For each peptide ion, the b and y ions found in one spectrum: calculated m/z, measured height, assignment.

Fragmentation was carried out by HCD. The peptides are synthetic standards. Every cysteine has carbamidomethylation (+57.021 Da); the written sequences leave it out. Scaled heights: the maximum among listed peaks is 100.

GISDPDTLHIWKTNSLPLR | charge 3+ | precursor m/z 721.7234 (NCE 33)
171.113 <29> <b2>
175.119 <14> <y1>
258.145 <7> <b3>
373.172 <2> <b4>
385.256 <16> <y3>
464.782 <2> <y8++>
498.340 <2> <y4>
557.822 <4> <y9++>
585.372 <5> <y5>
614.364 <2> <y10++>
682.893 <18> <y11++>
699.415 <10> <y6>
739.436 <10> <y12++>
789.959 <13> <y13++>
800.462 <22> <y7>
847.473 <6> <y14++>
895.999 <100> <y15++>
928.557 <12> <y8>
953.513 <12> <y16++>
997.029 <48> <y17++>
1114.637 <46> <y9>
1227.721 <15> <y10>
1364.780 <10> <y11>

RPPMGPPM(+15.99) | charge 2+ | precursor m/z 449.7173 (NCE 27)
166.053 <13> <y1>
254.161 <12> <b2>
263.106 <56> <y2>
270.142 <6> <b5++>
318.668 <65> <b6++>
351.214 <2> <b3>
360.159 <34> <y3>
367.194 <51> <b7++>
417.180 <16> <y4>
482.254 <27> <b4>
539.276 <100> <b5>
548.221 <2> <y5>
636.329 <45> <b6>
645.273 <5> <y6>
733.381 <1> <b7>
742.326 <3> <y7>

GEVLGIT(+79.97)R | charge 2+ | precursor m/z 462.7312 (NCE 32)
175.119 <27> <y1>
187.071 <100> <b2>
286.140 <57> <b3>
320.165 <3> <y5++>
356.133 <2> <y2>
456.245 <3> <b5>
526.238 <61> <y4>
569.329 <10> <b6>
639.323 <51> <y5>
738.391 <17> <y6>

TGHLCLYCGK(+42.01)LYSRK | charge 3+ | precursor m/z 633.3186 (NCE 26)
147.113 <5> <y1>
277.158 <5> <y4++>
296.135 <37> <b3>
333.700 <5> <y5++>
390.246 <16> <y3>
409.219 <16> <b4>
418.753 <5> <y6++>
447.264 <14> <y7++>
527.279 <23> <y8++>
553.309 <58> <y4>
569.250 <7> <b5>
608.811 <26> <y9++>
616.781 <19> <b10++>
665.353 <21> <y10++>
666.393 <53> <y5>
682.334 <26> <b6>
745.368 <100> <y11++>
801.910 <100> <y12++>
836.499 <7> <y6>
845.397 <16> <b7>
870.440 <14> <y13++>
876.421 <7> <b14++>
893.520 <30> <y7>
1053.551 <23> <y8>
1232.555 <7> <b10>

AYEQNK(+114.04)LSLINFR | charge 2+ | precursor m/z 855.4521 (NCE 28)
175.119 <23> <y1>
235.108 <21> <b2>
322.187 <16> <y2>
364.150 <10> <b3>
436.230 <64> <y3>
492.209 <8> <b4>
549.314 <37> <y4>
552.830 <3> <y8++>
581.299 <3> <b9++>
606.252 <9> <b5>
609.851 <7> <y9++>
662.398 <29> <y5>
673.881 <14> <y10++>
738.402 <29> <y11++>
749.430 <100> <y6>
819.934 <8> <y12++>
848.390 <17> <b6>
862.515 <69> <y7>
961.474 <15> <b7>
1048.506 <5> <b8>
1104.652 <20> <y8>
1161.590 <6> <b9>
1218.695 <24> <y9>
1274.674 <8> <b10>
1346.754 <9> <y10>
1475.797 <5> <y11>
1535.785 <3> <b12>

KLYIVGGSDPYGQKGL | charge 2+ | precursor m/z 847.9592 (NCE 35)
132.102 <6> <y1>
189.123 <7> <y2>
242.186 <17> <b2>
317.218 <69> <y3>
405.250 <35> <b3>
445.277 <7> <y4>
467.256 <4> <b9++>
502.298 <26> <y5>
518.334 <35> <b4>
617.402 <28> <b5>
665.362 <6> <y6>
674.424 <11> <b6>
762.414 <100> <y7>
877.441 <6> <y8>
933.504 <37> <b9>
1021.495 <7> <y10>
1030.557 <4> <b10>
1078.516 <35> <y11>
1177.585 <24> <y12>
1193.620 <6> <b11>
1250.642 <4> <b12>
1290.669 <9> <y13>
1453.732 <4> <y14>

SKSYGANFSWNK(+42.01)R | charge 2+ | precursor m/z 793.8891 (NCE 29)
175.119 <7> <y1>
216.134 <58> <b2>
303.166 <22> <b3>
345.224 <4> <y2>
459.267 <17> <y3>
466.230 <10> <b4>
594.288 <6> <b6>
645.347 <17> <y4>
708.331 <4> <b7>
732.379 <51> <y5>
750.373 <16> <y12++>
879.447 <36> <y6>
993.490 <53> <y7>
1064.527 <31> <y8>
1121.549 <89> <y9>
1284.612 <54> <y10>
1371.644 <100> <y11>

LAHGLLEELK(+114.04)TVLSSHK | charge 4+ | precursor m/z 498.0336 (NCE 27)
147.113 <6> <y1>
185.128 <6> <b2>
229.622 <7> <y4++>
246.650 <2> <b5++>
284.172 <9> <y2>
286.164 <25> <y5++>
303.192 <5> <b6++>
322.187 <10> <b3>
335.698 <3> <y6++>
367.713 <14> <b7++>
371.204 <15> <y3>
376.224 <5> <y9+++>
379.209 <13> <b4>
386.222 <6> <y7++>
406.900 <2> <b10+++>
419.238 <5> <y10+++>
432.235 <13> <b8++>
440.582 <3> <b11+++>
458.236 <100> <y4>
462.253 <4> <y11+++>
473.605 <3> <b12+++>
488.777 <7> <b9++>
492.293 <66> <b5>
499.947 <4> <y12+++>
507.291 <41> <y8++>
563.833 <56> <y9++>
571.320 <85> <y5>
602.335 <22> <y15+++>
605.377 <50> <b6>
609.846 <8> <b10++>
626.014 <25> <y16+++>
628.354 <52> <y10++>
660.370 <20> <b11++>
670.388 <19> <y6>
692.875 <45> <y11++>
709.904 <17> <b12++>
734.420 <33> <b7>
749.417 <7> <y12++>
771.436 <28> <y7>
834.470 <2> <y14++>
863.462 <32> <b8>
976.546 <14> <b9>
1013.574 <4> <y8>

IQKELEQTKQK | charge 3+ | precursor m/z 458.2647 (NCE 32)
147.113 <52> <y1>
242.150 <32> <b2>
275.171 <39> <y2>
403.266 <36> <y3>
437.753 <17> <y7++>
499.287 <14> <b4>
504.314 <44> <y4>
566.322 <100> <y9++>
630.351 <26> <y10++>
632.373 <45> <y5>
761.415 <56> <y6>
874.499 <58> <y7>
1003.542 <74> <y8>

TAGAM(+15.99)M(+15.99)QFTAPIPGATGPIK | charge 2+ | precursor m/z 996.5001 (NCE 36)
147.113 <4> <y1>
173.092 <3> <b2>
230.114 <7> <b3>
260.197 <1> <y2>
301.151 <5> <b4>
357.250 <11> <y3>
414.271 <21> <y4>
448.186 <2> <b5>
515.319 <18> <y5>
586.356 <6> <y6>
643.377 <5> <y7>
740.430 <100> <y8>
853.514 <3> <y9>
950.567 <28> <y10>
1021.604 <10> <y11>
1122.652 <10> <y12>
1269.720 <5> <y13>
1397.779 <1> <y14>

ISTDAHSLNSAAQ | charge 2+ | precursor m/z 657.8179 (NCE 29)
147.076 <42> <y1>
201.123 <27> <b2>
218.114 <32> <y2>
302.171 <4> <b3>
470.230 <13> <b9++>
513.746 <41> <b10++>
549.265 <21> <b11++>
584.783 <14> <b12++>
625.294 <17> <b6>
712.326 <16> <b7>
825.410 <24> <b8>
939.453 <34> <b9>
1026.485 <33> <b10>
1097.522 <80> <b11>
1114.512 <8> <y11>
1168.559 <100> <b12>

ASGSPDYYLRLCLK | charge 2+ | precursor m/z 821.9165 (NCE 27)
147.113 <12> <y1>
159.076 <6> <b2>
260.197 <12> <y2>
303.130 <24> <b4>
420.228 <6> <y3>
515.210 <6> <b6>
564.815 <12> <y8++>
670.855 <100> <y10++>
689.413 <12> <y5>
714.371 <18> <y11++>
742.882 <35> <y12++>
786.398 <24> <y13++>
802.497 <12> <y6>
965.560 <12> <y7>
1128.623 <18> <y8>
1340.703 <41> <y10>
1383.636 <6> <b12>
1496.720 <6> <b13>

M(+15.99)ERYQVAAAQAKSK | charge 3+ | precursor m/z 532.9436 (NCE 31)
147.113 <13> <y1>
234.145 <11> <y2>
281.171 <5> <y5++>
298.628 <1> <b4++>
316.690 <18> <y6++>
352.208 <23> <y7++>
362.240 <10> <y3>
362.658 <100> <b5++>
387.727 <24> <y8++>
412.192 <69> <b6++>
433.186 <3> <b3>
433.277 <26> <y4>
437.261 <5> <y9++>
447.711 <41> <b7++>
483.229 <21> <b8++>
518.748 <3> <b9++>
561.336 <32> <y5>
596.250 <9> <b4>
632.373 <61> <y6>
660.873 <4> <y12++>
703.410 <98> <y7>
724.308 <79> <b5>
725.859 <5> <b13++>
774.447 <70> <y8>
823.377 <37> <b6>
873.515 <12> <y9>
894.414 <18> <b7>
965.451 <10> <b8>
1036.488 <4> <b9>